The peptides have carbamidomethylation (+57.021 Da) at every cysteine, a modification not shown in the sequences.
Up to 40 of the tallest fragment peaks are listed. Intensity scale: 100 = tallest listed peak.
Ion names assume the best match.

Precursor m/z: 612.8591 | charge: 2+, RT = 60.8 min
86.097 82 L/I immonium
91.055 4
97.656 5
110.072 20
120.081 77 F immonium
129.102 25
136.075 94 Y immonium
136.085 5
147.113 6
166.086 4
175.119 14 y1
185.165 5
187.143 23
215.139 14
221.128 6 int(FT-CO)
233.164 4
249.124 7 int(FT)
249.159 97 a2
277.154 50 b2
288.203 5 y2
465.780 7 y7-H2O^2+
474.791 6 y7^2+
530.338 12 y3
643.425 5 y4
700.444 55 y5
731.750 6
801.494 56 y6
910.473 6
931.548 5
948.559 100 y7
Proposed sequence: YLFTGLK(gg)LR
Estimated confidence: very strong
Modified residues: a diglycine remnant of ubiquitin on K7; Theoretical neutral mass: 1223.7026 Da; Mass error: +0.8 ppm; Share of listed intensity explained: 84%; Bond coverage: 7 of 8; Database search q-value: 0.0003; Protein match: Ubiquitin carboxyl-terminal hydrolase 14 (Usp14, Q9JMA1); Location: 285-293; Species: Mus musculus; Precursor neutral mass: 1223.704 Da; Stretches of unproven order: Y1-L2

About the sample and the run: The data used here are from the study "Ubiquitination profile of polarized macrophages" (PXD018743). The sample analysed here came from Mus musculus. Recorded for this sample: material: macrophages; treatment: interleukin-4; extract: K-ε-GG ubiquitin remnant peptide enrichment. Proteolysis was carried out with trypsin. Data were collected with HCD fragmentation on Q Exactive.